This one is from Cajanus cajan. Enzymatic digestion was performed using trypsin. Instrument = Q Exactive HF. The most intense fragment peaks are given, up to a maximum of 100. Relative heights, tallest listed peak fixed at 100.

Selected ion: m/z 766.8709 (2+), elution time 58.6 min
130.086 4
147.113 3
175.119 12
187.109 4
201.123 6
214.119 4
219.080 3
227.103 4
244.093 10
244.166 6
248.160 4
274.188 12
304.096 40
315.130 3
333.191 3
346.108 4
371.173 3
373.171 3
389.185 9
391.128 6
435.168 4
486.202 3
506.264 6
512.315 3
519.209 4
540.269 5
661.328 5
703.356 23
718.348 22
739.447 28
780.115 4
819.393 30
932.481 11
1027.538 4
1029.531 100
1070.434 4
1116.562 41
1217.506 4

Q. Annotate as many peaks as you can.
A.
y1 +R 175.119
y2 +V 274.188
y6 661.328
y7 +G 718.348
y8 +T 819.393
y9 +L 932.481
y10 +P 1029.531
y11 +S 1116.562
b3 +MGD 304.096
y10-H2O++ 506.264
b5-H2O 486.202
IS internal 201.123
GDIS internal 373.171

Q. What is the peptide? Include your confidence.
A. {"MGDISPLTGSNGEVR": "99%"}

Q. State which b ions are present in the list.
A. b3.

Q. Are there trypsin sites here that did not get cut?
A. No site was missed.